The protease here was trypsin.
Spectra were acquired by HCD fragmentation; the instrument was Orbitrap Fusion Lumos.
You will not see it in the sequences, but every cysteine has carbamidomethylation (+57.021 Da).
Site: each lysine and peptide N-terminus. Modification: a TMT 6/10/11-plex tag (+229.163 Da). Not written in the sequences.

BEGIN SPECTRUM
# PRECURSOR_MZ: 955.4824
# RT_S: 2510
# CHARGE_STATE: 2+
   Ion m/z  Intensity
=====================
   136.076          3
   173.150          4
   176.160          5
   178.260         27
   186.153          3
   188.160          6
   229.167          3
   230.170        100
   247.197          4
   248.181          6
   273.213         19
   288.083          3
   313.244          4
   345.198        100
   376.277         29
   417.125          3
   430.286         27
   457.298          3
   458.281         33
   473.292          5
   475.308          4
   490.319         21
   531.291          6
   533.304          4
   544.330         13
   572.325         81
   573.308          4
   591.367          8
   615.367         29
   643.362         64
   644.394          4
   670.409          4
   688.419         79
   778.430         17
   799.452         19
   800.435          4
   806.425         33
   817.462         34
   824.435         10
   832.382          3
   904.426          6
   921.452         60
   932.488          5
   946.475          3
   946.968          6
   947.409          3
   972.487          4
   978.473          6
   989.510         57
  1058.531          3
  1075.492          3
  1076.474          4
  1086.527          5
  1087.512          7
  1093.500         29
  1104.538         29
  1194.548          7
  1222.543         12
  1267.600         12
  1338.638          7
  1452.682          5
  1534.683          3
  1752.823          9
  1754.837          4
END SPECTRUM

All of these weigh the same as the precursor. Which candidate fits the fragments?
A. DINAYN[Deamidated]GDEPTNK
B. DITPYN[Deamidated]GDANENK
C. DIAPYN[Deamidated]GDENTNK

Answer: A, DINAYN[Deamidated]GDEPTNK. Count of matched b and y ions: 21 for A, 6 for B and 7 for C.

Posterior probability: 0.99
What each peak is: Y immonium 136.076; tag ion 230.170; internal N[Deamidated]GD 288.083; b1 345.198; y1 376.277; internal N[Deamidated]GDE 417.125; a2 430.286; b2 458.281; y2-NH3 473.292; y2 490.319; a3 544.330; b3 572.325; y3 591.367; a4 615.367; b4 643.362; y4-H2O 670.409; y4 688.419; a5 778.430; y5-H2O 799.452; y5-NH3 800.435; b5 806.425; y5 817.462; b6-NH3 904.426; b6 921.452; y6 932.488; parent-H2O++ 946.475; parent-NH3++ 946.968; y7-NH3 972.487; b7 978.473; y7 989.510; b8-H2O 1075.492; b8-NH3 1076.474; y8-H2O 1086.527; y8-NH3 1087.512; b8 1093.500; y8 1104.538; a9 1194.548; b9 1222.543; y9 1267.600; y10 1338.638; y11 1452.682; b12 1534.683